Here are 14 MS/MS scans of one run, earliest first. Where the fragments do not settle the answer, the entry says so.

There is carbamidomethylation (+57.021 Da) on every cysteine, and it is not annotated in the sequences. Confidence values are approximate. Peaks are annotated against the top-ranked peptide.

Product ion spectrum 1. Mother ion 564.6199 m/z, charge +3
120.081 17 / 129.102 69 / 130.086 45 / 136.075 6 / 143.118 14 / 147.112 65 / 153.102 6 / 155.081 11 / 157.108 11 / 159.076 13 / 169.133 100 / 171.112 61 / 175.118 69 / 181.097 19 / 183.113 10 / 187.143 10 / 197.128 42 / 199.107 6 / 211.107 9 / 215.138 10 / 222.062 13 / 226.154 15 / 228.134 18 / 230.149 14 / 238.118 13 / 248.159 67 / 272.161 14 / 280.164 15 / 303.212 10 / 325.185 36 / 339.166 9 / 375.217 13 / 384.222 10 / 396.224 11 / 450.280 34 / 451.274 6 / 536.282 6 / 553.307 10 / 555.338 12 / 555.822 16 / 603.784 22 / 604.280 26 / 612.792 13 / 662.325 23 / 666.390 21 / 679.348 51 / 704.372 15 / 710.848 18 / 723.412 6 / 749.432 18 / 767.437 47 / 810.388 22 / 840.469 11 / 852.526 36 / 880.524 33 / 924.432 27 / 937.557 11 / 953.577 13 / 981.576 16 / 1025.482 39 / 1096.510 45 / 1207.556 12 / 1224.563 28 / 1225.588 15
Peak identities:
| m/z | ion |
|---|---|
| 175.118 | y1 +R |
| 303.212 | y2 +K |
| 450.280 | y3 +F |
| 679.348 | y5 +ND |
| 810.388 | y6 +M |
| 924.432 | y7 +N |
| 1025.482 | y8 +T |
| 1096.510 | y9 +A |
| 1224.563 | y10 +Q |
| 612.792 | y10++ |
| 662.325 | y11++ +V |
| 710.848 | y12++ +P |
| 171.112 | b2 +IG |
| 272.161 | b3 +T |
| 157.108 | y1-H2O |
| 1207.556 | y10-NH3 |
| 603.784 | y10-H2O++ |
| 604.280 | y10-NH3++ |
| 153.102 | b2-H2O |
| 143.118 | a2 |
| 325.185 | int. PVQ |
| 396.224 | int. PVQA |
| 120.081 | immonium F |
Candidate: IGTPVQATNMNDFKR
How sure: 0.99
Alternative assignments: none close

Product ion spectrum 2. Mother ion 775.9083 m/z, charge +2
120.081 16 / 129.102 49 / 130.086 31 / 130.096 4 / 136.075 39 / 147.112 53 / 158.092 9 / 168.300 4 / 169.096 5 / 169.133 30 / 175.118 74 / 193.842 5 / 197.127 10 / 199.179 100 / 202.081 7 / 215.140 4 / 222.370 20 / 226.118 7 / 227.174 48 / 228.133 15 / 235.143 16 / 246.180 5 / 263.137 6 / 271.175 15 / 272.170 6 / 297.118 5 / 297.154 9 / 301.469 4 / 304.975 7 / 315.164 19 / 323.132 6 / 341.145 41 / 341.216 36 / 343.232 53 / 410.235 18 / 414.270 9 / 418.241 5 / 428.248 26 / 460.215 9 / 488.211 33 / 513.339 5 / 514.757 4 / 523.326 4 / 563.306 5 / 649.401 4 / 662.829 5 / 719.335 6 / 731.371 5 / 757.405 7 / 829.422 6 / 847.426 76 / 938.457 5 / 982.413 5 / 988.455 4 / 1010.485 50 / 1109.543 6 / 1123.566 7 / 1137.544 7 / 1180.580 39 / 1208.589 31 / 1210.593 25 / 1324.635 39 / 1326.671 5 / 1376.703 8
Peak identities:
| m/z | ion |
|---|---|
| 147.112 | y1 +K |
| 246.180 | y2 +V |
| 343.232 | y3 +P |
| 414.270 | y4 +A |
| 847.426 | y8 |
| 1010.485 | y9 +Y |
| 1123.566 | y10 +L |
| 1210.593 | y11 +S |
| 1324.635 | y12 +N |
| 662.829 | y12++ |
| 227.174 | b2 +LI |
| 341.216 | b3 +N |
| 428.248 | b4 +S |
| 1137.544 | b10 |
| 1208.589 | b11 +A |
| 129.102 | y1-H2O |
| 130.086 | y1-NH3 |
| 829.422 | y8-H2O |
| 410.235 | b4-H2O |
| 523.326 | b5-H2O |
| 199.179 | a2 |
| 169.096 | int. AP |
| 169.133 | int. PV-CO |
| 197.127 | int. PV |
| 202.081 | int. NS |
| 228.133 | int. IN |
| 297.154 | int. QAP |
| 315.164 | int. INS |
| 136.075 | immonium Y |
Candidate: LINSLYPEGQAPVK + a sodium ion in place of a proton (+21.982 Da) (site open)
How sure: 0.90
Alternative assignments: none close

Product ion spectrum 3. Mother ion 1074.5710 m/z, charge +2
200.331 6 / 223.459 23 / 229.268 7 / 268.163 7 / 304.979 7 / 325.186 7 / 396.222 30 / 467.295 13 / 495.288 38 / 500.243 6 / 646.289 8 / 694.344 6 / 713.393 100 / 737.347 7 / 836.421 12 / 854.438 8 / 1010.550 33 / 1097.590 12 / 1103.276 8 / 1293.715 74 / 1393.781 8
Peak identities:
| m/z | ion |
|---|---|
| 713.393 | y6 |
| 1010.550 | y9 +PTV |
| 1097.590 | y10 +S |
| 1293.715 | y12 +PV |
| 854.438 | b9 |
| 500.243 | y4-NH3 |
| 737.347 | b8-H2O |
| 836.421 | b9-H2O |
| 268.163 | int. PGL |
| 325.186 | int. QVP |
| 396.222 | int. PGLQ |
| 495.288 | int. PGLQV |
Candidate: NSGTPGLQVPVSPTVPVQNQK via the M+1 peak
How sure: 0.60
Alternative assignments: none close

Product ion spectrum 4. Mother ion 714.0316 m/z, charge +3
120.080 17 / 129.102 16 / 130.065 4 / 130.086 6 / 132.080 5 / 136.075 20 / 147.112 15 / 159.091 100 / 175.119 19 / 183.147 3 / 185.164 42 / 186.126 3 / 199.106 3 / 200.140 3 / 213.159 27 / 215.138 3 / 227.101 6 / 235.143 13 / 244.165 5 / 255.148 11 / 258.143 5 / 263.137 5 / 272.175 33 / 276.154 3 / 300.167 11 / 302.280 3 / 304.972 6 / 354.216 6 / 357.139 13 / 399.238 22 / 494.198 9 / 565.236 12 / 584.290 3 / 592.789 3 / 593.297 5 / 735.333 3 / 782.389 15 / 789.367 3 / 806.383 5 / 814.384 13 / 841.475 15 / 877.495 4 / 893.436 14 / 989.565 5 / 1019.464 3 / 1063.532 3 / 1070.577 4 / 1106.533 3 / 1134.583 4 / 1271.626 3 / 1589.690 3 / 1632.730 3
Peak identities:
| m/z | ion |
|---|---|
| 147.112 | y1 +K |
| 276.154 | y2 +E |
| 593.297 | y5 +AM[Oxidation]V |
| 893.436 | y8 +ATQ |
| 1063.532 | y10 +GI |
| 1134.583 | y11 +A |
| 1271.626 | y12 +H |
| 814.384 | y16++ |
| 213.159 | b2 +VL |
| 399.238 | b3 +W |
| 129.102 | y1-H2O |
| 130.086 | y1-NH3 |
| 258.143 | y2-H2O |
| 1070.577 | y11-CH4SO |
| 782.389 | y16-CH4SO++ |
| 185.164 | a2 |
| 272.175 | int. LW-CO |
| 300.167 | int. LW |
| 357.139 | int. PGSD |
| 494.198 | int. PGSDH |
| 565.236 | int. PGSDHA |
| 159.091 | immonium W |
Candidate: VLWIPGSDHAGIATQAM[Oxidation]VEK via the M+1 peak
How sure: 0.99
Alternative assignments: none close

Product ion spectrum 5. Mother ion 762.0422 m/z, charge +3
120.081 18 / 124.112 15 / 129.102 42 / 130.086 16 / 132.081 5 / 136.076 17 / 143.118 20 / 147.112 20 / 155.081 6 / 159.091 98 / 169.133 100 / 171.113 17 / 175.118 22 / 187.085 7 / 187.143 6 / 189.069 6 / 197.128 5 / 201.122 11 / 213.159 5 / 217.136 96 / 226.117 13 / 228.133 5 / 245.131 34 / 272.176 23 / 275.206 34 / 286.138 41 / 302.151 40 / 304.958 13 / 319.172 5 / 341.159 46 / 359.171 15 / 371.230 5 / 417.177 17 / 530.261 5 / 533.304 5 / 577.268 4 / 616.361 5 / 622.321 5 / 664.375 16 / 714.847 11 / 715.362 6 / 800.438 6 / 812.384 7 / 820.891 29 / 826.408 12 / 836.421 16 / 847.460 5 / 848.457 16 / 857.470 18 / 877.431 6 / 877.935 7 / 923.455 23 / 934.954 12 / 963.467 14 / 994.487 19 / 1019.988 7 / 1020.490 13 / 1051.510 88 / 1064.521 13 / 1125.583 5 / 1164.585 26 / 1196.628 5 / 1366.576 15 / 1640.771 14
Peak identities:
| m/z | ion |
|---|---|
| 147.112 | y1 +K |
| 275.206 | y2 +K |
| 622.321 | y5 +MTD |
| 826.408 | y7 +GF |
| 963.467 | y8 +H |
| 1064.521 | y9 +T |
| 714.847 | y13++ |
| 1640.771 | y15 +PD |
| 820.891 | y15++ |
| 877.431 | y16++ +L |
| 934.954 | y17++ +D |
| 1019.988 | y19++ +GL |
| 245.131 | b2 +IM |
| 302.151 | b3 +G |
| 530.261 | b5 +LD |
| 129.102 | y1-H2O |
| 130.086 | y1-NH3 |
| 812.384 | y15-NH3++ |
| 217.136 | a2 |
| 286.138 | int. GLD |
| 417.177 | int. MGLD |
| 577.268 | int. PDGGHL |
| 120.081 | immonium F |
| 877.935 | y16++ isotope |
| 1020.490 | y19++ isotope |
Candidate: IMGLDLPDGGHLTHGFMTDKK via the M+1 peak
How sure: 0.99
Alternative assignments: none close

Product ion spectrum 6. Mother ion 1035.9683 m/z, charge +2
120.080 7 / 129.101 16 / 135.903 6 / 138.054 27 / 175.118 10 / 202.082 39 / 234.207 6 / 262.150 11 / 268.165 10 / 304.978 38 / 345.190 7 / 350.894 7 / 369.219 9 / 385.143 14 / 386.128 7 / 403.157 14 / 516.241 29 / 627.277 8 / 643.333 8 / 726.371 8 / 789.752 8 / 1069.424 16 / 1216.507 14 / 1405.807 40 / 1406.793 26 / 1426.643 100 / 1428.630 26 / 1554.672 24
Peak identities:
| m/z | ion |
|---|---|
| 175.118 | y1 +R |
| 262.150 | y2 +S |
| 1069.424 | y9 |
| 1216.507 | y10 +F |
| 1426.643 | y12 +PI |
| 1554.672 | y13 +Q |
| 202.082 | b2 +SN |
| 403.157 | b4 +SN |
| 516.241 | b5 +I |
| 385.143 | b4-H2O |
| 386.128 | b4-NH3 |
| 627.277 | b6-NH3 |
| 120.080 | immonium F |
Candidate: SNSNIQPIFSWCGSTESR via the M+1 peak
How sure: 0.90
Alternative assignments: none close

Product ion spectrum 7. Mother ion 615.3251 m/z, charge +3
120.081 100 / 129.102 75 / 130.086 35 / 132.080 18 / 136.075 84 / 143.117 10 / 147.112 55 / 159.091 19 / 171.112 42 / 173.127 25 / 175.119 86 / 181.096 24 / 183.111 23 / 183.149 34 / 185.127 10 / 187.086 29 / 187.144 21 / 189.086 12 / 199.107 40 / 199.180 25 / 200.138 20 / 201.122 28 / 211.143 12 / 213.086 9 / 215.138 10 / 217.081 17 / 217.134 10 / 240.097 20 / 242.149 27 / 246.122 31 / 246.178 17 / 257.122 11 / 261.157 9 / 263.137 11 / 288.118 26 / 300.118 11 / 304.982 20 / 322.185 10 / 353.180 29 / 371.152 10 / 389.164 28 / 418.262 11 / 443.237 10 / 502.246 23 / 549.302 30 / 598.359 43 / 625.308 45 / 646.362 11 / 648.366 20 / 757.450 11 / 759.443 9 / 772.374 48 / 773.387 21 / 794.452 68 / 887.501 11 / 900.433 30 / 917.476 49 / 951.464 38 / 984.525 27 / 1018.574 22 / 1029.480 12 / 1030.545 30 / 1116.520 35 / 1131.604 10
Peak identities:
| m/z | ion |
|---|---|
| 147.112 | y1 +K |
| 246.178 | y2 +V |
| 418.262 | y4 +AT |
| 549.302 | y5 +M |
| 648.366 | y6 +V |
| 951.464 | y9 +GDM |
| 625.308 | y13++ |
| 794.452 | b8 |
| 129.102 | y1-H2O |
| 130.086 | y1-NH3 |
| 201.122 | a2 |
Candidate: LN[Deamidated]RLPAAGVGDMVMATVK
How sure: 0.40
Alternative assignments: none close

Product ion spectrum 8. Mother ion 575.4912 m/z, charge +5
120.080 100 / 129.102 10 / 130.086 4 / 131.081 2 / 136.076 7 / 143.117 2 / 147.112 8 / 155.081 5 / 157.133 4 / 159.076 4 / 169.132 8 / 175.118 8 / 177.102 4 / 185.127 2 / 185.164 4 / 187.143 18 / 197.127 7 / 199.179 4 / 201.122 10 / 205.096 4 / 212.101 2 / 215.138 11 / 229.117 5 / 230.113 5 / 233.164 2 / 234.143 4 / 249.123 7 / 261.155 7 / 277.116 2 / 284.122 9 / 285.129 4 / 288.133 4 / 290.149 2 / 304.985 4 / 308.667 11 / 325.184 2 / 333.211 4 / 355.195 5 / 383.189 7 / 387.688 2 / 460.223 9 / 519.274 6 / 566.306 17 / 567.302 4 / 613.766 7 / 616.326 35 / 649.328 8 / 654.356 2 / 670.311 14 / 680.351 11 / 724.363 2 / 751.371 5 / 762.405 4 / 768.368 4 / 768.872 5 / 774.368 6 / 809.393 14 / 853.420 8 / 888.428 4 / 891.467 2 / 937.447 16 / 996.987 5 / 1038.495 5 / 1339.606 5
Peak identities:
| m/z | ion |
|---|---|
| 147.112 | y1 +K |
| 234.143 | y2 +S |
| 333.211 | y3 +V |
| 519.274 | y5 +GE |
| 616.326 | y6 +P |
| 308.667 | y6++ |
| 613.766 | b10++ |
| 1339.606 | b11 +I |
| 670.311 | b11++ |
| 768.368 | b13++ +PV |
| 853.420 | b15++ +LG |
| 129.102 | y1-H2O |
| 130.086 | y1-NH3 |
| 996.987 | b18-H2O++ |
| 131.081 | int. GT-CO |
| 155.081 | int. PG |
| 159.076 | int. GT |
| 169.132 | int. PV-CO |
| 177.102 | int. GF-CO |
| 197.127 | int. PV |
| 201.122 | int. LS |
| 205.096 | int. GF |
| 229.117 | int. EV |
| 249.123 | int. TF |
| 284.122 | int. PGE |
| 383.189 | int. VPGE |
| 120.080 | immonium F |
| 136.076 | immonium Y |
| 768.872 | b13++ isotope |
Candidate: RYMELSDGHHIPVLGFGTFVPGEVSK via the M+1 peak
How sure: 0.90
Alternative assignments: none close

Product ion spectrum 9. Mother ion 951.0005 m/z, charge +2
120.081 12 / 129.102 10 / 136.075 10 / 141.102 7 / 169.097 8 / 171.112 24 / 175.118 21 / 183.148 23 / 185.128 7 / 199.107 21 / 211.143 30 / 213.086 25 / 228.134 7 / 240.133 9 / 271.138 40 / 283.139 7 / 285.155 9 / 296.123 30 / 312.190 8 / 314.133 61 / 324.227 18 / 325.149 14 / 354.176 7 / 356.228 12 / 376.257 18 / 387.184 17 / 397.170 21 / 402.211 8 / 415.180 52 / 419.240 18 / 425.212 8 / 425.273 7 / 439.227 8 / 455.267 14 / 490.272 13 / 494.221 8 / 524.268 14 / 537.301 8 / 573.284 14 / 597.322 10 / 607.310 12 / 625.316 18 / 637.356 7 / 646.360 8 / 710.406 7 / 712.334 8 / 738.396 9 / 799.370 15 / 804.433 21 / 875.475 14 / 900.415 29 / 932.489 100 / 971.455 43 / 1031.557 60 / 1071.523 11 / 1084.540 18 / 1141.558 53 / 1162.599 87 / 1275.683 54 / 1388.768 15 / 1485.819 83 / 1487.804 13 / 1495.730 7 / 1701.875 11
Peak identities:
| m/z | ion |
|---|---|
| 175.118 | y1 +R |
| 419.240 | y3 +PF |
| 490.272 | y4 +A |
| 646.360 | y6 +GV |
| 804.433 | y8 +GT |
| 875.475 | y9 +A |
| 932.489 | y10 +G |
| 1031.557 | y11 +V |
| 1162.599 | y12 +M |
| 1275.683 | y13 +I |
| 1388.768 | y14 +I |
| 1485.819 | y15 +P |
| 199.107 | b2 +TP |
| 314.133 | b3 +D |
| 415.180 | b4 +T |
| 625.316 | b6 +PI |
| 738.396 | b7 +I |
| 402.211 | y3-NH3 |
| 573.284 | y12-NH3++ |
| 296.123 | b3-H2O |
| 397.170 | b4-H2O |
| 494.221 | b5-H2O |
| 607.310 | b6-H2O |
| 171.112 | a2 |
| 387.184 | a4 |
| 597.322 | a6 |
| 710.406 | a7 |
| 141.102 | int. AP-CO |
| 169.097 | int. AP |
| 183.148 | int. PI-CO |
| 211.143 | int. PI |
| 213.086 | int. PD |
| 228.134 | int. VGA |
| 285.155 | int. VGAG |
| 312.190 | int. TPI |
| 324.227 | int. PII |
| 425.273 | int. TPII |
| 455.267 | int. PIIM |
| 524.268 | int. PDTPI |
| 637.356 | int. PDTPII |
| 120.081 | immonium F |
Candidate: TPDTPIIMVGAGTGVAPFR via the M+1 peak
How sure: 0.99
Alternative assignments: none close

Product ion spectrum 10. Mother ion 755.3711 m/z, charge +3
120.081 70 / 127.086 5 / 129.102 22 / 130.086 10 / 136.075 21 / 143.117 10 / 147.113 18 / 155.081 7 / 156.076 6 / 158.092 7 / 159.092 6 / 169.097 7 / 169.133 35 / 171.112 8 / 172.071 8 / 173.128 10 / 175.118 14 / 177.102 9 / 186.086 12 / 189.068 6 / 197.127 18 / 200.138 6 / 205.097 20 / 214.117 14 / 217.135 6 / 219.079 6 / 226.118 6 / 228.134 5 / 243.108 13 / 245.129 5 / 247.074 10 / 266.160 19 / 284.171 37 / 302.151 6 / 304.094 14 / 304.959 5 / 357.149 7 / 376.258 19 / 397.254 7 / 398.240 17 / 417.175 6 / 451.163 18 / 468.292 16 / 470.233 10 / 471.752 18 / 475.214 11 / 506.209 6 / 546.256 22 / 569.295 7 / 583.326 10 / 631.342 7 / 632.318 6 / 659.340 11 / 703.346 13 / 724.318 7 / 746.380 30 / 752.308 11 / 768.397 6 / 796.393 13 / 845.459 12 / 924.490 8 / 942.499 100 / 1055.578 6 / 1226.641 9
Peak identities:
| m/z | ion |
|---|---|
| 147.113 | y1 +K |
| 284.171 | y2 +H |
| 397.254 | y3 +I |
| 468.292 | y4 +A |
| 746.380 | y6 +YD |
| 942.499 | y8 +PV |
| 471.752 | y8++ |
| 1055.578 | y9 +L |
| 1226.641 | y11 +GN |
| 205.097 | b2 +FG |
| 451.163 | b4 +MD |
| 752.308 | b7 +MGI |
| 129.102 | y1-H2O |
| 130.086 | y1-NH3 |
| 266.160 | y2-H2O |
| 924.490 | y8-H2O |
| 177.102 | a2 |
| 724.318 | a7 |
| 143.117 | int. GI-CO |
| 158.092 | int. NA-CO |
| 169.133 | int. PV-CO |
| 171.112 | int. GI |
| 172.071 | int. GN |
| 186.086 | int. NA |
| 189.068 | int. GM |
| 197.127 | int. PV |
| 200.138 | int. NL-CO |
| 214.117 | int. VN |
| 219.079 | int. MD-CO |
| 228.134 | int. NL |
| 243.108 | int. NAG |
| 247.074 | int. MD |
| 302.151 | int. MGI |
| 304.094 | int. GMD |
| 357.149 | int. NAGN |
| 398.240 | int. IVNA |
| 417.175 | int. DMGI |
| 475.214 | int. PVYD |
| 546.256 | int. PVYDA |
| 659.340 | int. PVYDAI |
| 120.081 | immonium F |
| 136.075 | immonium Y |
Candidate: FGMDMGIVNAGNLPVYDAIHK via the M+2 peak
How sure: 0.99
Alternative assignments: none close

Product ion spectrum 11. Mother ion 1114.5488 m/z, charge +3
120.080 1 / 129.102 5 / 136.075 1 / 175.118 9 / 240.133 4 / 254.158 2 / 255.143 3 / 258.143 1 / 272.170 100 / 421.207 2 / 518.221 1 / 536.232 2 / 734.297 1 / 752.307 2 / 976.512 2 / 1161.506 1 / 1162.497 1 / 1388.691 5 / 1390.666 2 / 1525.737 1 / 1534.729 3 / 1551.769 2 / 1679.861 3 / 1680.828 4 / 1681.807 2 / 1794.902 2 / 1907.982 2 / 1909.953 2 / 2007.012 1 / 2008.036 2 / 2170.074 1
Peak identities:
| m/z | ion |
|---|---|
| 175.118 | y1 +R |
| 272.170 | y2 +P |
| 258.143 | b2 +EK |
| 421.207 | b3 +Y |
| 536.232 | b4 +D |
| 752.307 | b6 +TD |
| 1161.506 | b9 +FYV |
| 1534.729 | b25++ |
| 254.158 | y2-H2O |
| 255.143 | y2-NH3 |
| 240.133 | b2-H2O |
| 518.221 | b4-H2O |
| 734.297 | b6-H2O |
| 1525.737 | b25-H2O++ |
| 120.080 | immonium F |
| 136.075 | immonium Y |
Candidate: EKYDTDFYVLDKYPLAVRPFYTMPDPR via the M+2 peak
How sure: 0.90
Alternative assignments: none close

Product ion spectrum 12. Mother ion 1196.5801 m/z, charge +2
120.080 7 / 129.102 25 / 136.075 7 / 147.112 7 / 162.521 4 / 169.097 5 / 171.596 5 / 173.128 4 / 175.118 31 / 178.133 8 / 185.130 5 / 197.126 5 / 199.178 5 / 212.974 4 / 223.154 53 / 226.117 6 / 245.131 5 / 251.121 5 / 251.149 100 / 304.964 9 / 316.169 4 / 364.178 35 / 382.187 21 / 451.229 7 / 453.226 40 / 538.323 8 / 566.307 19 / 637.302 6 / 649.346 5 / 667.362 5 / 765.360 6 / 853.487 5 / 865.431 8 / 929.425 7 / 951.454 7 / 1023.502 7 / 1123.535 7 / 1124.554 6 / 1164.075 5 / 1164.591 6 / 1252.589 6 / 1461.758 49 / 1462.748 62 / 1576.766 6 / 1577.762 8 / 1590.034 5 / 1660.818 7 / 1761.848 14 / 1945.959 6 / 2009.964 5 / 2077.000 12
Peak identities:
| m/z | ion |
|---|---|
| 175.118 | y1 +R |
| 451.229 | y3 +FE |
| 637.302 | y4 +W |
| 765.360 | y5 +Q |
| 951.454 | y7 +SV |
| 1123.535 | y9 +TA |
| 1461.758 | y12 +PLQ |
| 1576.766 | y13 +D |
| 251.149 | b2 +HL |
| 382.187 | b3 +M |
| 453.226 | b4 +A |
| 566.307 | b5 +L |
| 667.362 | b6 +T |
| 929.425 | b8 +M[Oxidation]D |
| 364.178 | b3-H2O |
| 649.346 | b6-H2O |
| 223.154 | a2 |
| 245.131 | int. LM |
| 316.169 | int. LMA |
| 120.080 | immonium F |
| 1577.762 | y13 isotope |
Candidate: HLMALTM[Oxidation]DPLQTASVQWFER via the M+2 peak
How sure: 0.95
Alternative assignments: none close

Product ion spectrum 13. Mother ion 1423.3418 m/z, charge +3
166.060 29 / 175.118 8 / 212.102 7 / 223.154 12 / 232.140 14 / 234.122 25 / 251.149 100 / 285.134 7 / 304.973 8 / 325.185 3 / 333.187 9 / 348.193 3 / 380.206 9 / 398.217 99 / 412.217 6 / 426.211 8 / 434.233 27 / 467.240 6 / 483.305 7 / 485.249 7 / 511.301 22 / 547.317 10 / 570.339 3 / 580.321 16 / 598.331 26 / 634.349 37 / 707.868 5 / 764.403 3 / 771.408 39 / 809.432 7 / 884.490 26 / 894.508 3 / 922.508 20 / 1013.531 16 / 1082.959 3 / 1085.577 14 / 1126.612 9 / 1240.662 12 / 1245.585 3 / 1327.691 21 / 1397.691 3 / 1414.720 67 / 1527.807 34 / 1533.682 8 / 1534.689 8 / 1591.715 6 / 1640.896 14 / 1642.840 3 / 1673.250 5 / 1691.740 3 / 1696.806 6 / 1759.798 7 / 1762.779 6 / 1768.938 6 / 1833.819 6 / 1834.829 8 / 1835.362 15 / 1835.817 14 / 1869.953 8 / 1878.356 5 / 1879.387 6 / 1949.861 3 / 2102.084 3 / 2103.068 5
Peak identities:
| m/z | ion |
|---|---|
| 175.118 | y1 +R |
| 232.140 | y2 +G |
| 333.187 | y3 +T |
| 434.233 | y4 +T |
| 547.317 | y5 +L |
| 634.349 | y6 +S |
| 771.408 | y7 +H |
| 884.490 | y8 +L |
| 1013.531 | y9 +E |
| 1126.612 | y10 +L |
| 1240.662 | y11 +N |
| 1327.691 | y12 +S |
| 1414.720 | y13 +S |
| 707.868 | y13++ |
| 1527.807 | y14 +I |
| 764.403 | y14++ |
| 1640.896 | y15 +L |
| 1768.938 | y16 +Q |
| 2102.084 | y19 +MTT |
| 1834.829 | y34++ |
| 1878.356 | y35++ +S |
| 251.149 | b2 +IH |
| 398.217 | b3 +F |
| 511.301 | b4 +I |
| 598.331 | b5 +S |
| 348.193 | b6++ +P |
| 809.432 | b7 +N |
| 922.508 | b8 +I |
| 1085.577 | b9 +Y |
| 1245.585 | b10 +C |
| 1533.682 | b13 +CGA |
| 1691.740 | b15 +GT |
| 1762.779 | b16 +A |
| 1833.819 | b17 +A |
| 1082.959 | b20++ +DTD |
| 1397.691 | y13-NH3 |
| 380.206 | b3-H2O |
| 580.321 | b5-H2O |
| 223.154 | a2 |
| 483.305 | a4 |
| 570.339 | a5 |
| 212.102 | int. PN |
| 285.134 | int. HF |
| 325.185 | int. PNI |
| 412.217 | int. ISPN |
| 485.249 | int. HFIS |
| 1534.689 | b13 isotope |
Candidate: IHFISPNIYCCGAGTAADTDMTTQLISSNLELHSLTTGR via the M+2 peak
How sure: 0.98
Alternative assignments: none close

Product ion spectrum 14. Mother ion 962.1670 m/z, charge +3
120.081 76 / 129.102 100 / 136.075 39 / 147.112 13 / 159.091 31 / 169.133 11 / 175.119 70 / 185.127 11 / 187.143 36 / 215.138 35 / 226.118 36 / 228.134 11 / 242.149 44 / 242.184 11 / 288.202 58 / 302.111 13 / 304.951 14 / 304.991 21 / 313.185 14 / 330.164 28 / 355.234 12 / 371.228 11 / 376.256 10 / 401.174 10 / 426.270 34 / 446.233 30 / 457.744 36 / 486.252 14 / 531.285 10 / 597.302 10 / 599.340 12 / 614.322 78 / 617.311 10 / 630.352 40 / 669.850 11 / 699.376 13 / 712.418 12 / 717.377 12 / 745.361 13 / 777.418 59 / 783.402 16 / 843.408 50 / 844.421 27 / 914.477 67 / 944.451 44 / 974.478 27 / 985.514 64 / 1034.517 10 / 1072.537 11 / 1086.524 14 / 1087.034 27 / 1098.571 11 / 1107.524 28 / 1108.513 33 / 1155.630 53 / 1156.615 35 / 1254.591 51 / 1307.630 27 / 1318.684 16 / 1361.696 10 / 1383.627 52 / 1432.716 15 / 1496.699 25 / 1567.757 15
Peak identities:
| m/z | ion |
|---|---|
| 175.119 | y1 +R |
| 288.202 | y2 +I |
| 531.285 | y4 +NE |
| 630.352 | y5 +V |
| 777.418 | y6 +F |
| 914.477 | y7 +H |
| 457.744 | y7++ |
| 985.514 | y8 +A |
| 1155.630 | y10 +GL |
| 1318.684 | y11 +Y |
| 1432.716 | y12 +N |
| 974.478 | y17++ |
| 1086.524 | y19++ +SH |
| 242.184 | b2 +LK |
| 371.228 | b3 +E |
| 486.252 | b4 +D |
| 599.340 | b5 +L |
| 712.418 | b6 +L |
| 669.850 | b12++ |
| 783.402 | b14++ +LN |
| 1034.517 | y18-NH3++ |
| 717.377 | b13-H2O++ |
| 242.149 | int. GLA |
| 120.081 | immonium F |
| 136.075 | immonium Y |
| 1087.034 | y19++ isotope |
Candidate: LKEDLLSHTTAELNYGLAHFVNEIR via the M+1 peak
How sure: 0.99
Alternative assignments: none close

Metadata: Sample: Mus musculus. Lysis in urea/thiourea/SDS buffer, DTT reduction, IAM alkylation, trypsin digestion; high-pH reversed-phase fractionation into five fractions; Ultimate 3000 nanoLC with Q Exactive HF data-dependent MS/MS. Conditions of this sample: material: male germ cells; fraction: fraction 4. The enzyme used for digestion was trypsin. Mass spectrometer: Q Exactive HF. Fragmentation method: HCD.